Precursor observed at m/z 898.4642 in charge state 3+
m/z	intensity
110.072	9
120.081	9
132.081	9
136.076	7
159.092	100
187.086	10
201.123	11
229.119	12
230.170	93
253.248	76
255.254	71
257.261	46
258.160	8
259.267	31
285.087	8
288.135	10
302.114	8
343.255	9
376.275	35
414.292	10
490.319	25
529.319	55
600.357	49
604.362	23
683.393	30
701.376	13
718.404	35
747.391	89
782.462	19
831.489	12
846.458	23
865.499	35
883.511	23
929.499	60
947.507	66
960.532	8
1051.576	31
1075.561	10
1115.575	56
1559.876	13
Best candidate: (tmt)-LADAM(ox)VTWVEAWDEINNNK(tmt)
Match probability: 0.99
Modified residues: a TMT 6/10/11-plex tag on the N-terminus, oxidation on M5 and a TMT 6/10/11-plex tag on K19
Monoisotopic mass: 2692.3572 Da
Precursor mass error: +5.0 ppm
Explained intensity: 71%
Source protein: Probable UDP-arabinopyranose mutase 1 (UPTG, O04300)
Protein positions: 330-348
Neutral mass: 2692.371 Da
Annotation: 159.092 = immonium W, 230.170 = intact tag, 747.391 = b5, 947.507 = b7, 929.499 = b7-H2O, 1115.575 = b8-H2O, 529.319 = b3, 600.357 = b4, 718.404 = y4, 376.275 = y1, 683.393 = b5-CH4SO, 490.319 = y2, 846.458 = b6, 883.511 = b7-CH4SO, 604.362 = y3, 782.462 = b6-CH4SO, 701.376 = y4-NH3, 831.489 = y5, 229.119 = int VE, 201.123 = int VT, 1075.561 = y7, 414.292 = b2, 288.135 = int TW, 343.255 = b1, 960.532 = y6, 302.114 = int WD

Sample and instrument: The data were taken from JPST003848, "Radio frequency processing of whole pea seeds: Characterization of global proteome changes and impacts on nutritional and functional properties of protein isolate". The specimen is from Lathyrus oleraceus subsp. oleraceus. Recorded for this sample: material: seed protein isolate. The digesting enzyme was trypsin. Recorded on Q Exactive.